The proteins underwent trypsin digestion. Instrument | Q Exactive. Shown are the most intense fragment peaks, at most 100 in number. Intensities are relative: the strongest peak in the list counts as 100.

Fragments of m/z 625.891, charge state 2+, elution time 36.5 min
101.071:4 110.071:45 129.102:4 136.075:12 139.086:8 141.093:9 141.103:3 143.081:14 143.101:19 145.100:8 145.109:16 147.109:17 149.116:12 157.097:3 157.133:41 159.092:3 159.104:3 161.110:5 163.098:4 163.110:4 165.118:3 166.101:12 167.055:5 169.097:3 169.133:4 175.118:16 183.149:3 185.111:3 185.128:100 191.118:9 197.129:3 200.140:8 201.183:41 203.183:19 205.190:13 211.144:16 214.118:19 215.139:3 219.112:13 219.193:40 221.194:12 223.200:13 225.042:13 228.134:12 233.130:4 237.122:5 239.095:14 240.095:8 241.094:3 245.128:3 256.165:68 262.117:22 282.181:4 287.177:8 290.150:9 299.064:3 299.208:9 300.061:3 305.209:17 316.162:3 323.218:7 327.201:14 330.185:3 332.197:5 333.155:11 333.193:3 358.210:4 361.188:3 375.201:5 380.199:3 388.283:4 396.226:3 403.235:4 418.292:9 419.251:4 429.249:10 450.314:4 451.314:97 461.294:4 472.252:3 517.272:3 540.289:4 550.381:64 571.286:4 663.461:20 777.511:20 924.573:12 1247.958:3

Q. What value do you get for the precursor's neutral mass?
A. With 1.00728 as the proton mass, (m/z − 1.00728) × 2 = 1249.767 Da.

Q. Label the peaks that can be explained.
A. 451.314: y1, 550.381: y2, 663.461: y3, 777.511: y4, 924.573: y5, 185.128: b2, 256.165: b3, 327.201: b4, 571.286: b6-NH3, 157.133: a2, 299.208: a4, 214.118: int(AAA), 290.150: int(AAF), 333.155: int(AFN), 375.201: int(FNL), 305.209: intact tag

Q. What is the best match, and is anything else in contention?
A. LAAAFNLVK[iTRAQ8plex]
Confidence in the match: secure
Other candidates: none close

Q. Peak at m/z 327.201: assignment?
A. m/z 327.201 is due to b4, that is, the first 4 residues (LAAA), charge 1+.

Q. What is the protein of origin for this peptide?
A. ATP-dependent 6-phosphofructokinase (PFK, A0A142G5I6), residues 99 to 107.